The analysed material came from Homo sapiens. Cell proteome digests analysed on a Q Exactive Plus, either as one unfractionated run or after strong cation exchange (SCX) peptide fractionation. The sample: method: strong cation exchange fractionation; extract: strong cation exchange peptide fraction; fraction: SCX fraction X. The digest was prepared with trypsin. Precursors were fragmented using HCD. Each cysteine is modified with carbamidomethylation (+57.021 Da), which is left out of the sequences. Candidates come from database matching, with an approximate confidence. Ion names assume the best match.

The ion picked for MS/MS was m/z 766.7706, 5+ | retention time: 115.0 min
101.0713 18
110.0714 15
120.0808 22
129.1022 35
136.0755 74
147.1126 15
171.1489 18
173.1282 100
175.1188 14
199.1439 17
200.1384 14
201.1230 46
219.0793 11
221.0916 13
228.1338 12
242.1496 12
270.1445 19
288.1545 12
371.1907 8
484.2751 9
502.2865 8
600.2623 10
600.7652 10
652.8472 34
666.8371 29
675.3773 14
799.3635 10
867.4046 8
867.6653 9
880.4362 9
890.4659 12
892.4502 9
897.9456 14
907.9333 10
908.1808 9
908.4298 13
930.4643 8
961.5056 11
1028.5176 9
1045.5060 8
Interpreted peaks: [(101.0713, "Q immonium"), (110.0714, "H immonium"), (129.1022, "y1-H2O"), (136.0755, "Y immonium"), (147.1126, "y1"), (173.1282, "a2"), (200.1384, "y2-H2O"), (201.1230, "b2"), (242.1496, "int(AVA)"), (371.1907, "int(EAVA)"), (799.3635, "y7"), (880.4362, "y8-H2O"), (1045.5060, "y29+++")]
Rank 1: TVYGGGCSEMLMAHAVTQLANRTPGKEAVAMESYAK picked at isotope +1 (prob. 0.60); else another sequence or form (prob. 0.40)